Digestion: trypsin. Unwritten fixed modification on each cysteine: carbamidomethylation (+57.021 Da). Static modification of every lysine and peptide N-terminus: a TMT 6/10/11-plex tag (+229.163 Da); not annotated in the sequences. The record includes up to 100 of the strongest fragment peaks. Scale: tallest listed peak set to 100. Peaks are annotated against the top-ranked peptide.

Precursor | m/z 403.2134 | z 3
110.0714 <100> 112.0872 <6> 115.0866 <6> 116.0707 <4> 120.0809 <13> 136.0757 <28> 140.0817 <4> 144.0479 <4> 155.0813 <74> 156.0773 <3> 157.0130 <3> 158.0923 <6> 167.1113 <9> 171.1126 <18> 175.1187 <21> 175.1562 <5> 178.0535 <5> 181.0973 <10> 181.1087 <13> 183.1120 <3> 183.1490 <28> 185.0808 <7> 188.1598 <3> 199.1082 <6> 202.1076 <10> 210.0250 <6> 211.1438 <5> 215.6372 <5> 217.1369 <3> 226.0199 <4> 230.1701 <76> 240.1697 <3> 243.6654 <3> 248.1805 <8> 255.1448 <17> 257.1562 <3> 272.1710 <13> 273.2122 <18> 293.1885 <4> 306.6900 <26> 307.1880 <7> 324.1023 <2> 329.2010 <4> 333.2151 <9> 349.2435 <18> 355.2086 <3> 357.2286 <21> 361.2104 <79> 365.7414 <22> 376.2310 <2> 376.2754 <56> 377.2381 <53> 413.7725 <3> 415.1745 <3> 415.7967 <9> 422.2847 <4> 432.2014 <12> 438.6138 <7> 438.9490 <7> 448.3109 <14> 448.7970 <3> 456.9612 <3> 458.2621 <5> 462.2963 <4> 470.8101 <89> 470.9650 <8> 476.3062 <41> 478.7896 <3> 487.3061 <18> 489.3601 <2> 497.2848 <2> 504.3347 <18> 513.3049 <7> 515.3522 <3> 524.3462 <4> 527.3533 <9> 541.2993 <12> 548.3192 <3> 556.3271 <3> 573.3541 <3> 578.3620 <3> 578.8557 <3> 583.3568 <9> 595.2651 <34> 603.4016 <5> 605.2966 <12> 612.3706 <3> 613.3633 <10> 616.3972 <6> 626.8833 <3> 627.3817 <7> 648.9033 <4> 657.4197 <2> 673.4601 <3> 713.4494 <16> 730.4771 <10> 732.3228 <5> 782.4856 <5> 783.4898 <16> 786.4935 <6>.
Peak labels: 110.0714 [Imm-H], 230.1701 [cleaved tag], 377.2381 [b1], 476.3062 [b2], 595.2651 [y4], 136.0757 [Imm-Y], 175.1187 [y1], 349.2435 [a1], 255.1448 [y2-NH3], 448.3109 [a2], 272.1710 [y2], 120.0809 [Imm-F], 432.2014 [y3], 613.3633 [b3], 307.1880 [b3++], 158.0923 [y1-NH3], 112.0872 [Imm-R-NH3], 732.3228 [y5], 415.1745 [y3-NH3]
Sequence: FVHYCPR (99%)
Elemental formula: C53[13C]4H83N14[15N]O12S; Calculated mass: 1206.6171 Da; Error: +1.1 ppm; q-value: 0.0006; Measured neutral mass: 1206.618 Da; Order not fixed by the main ion series: none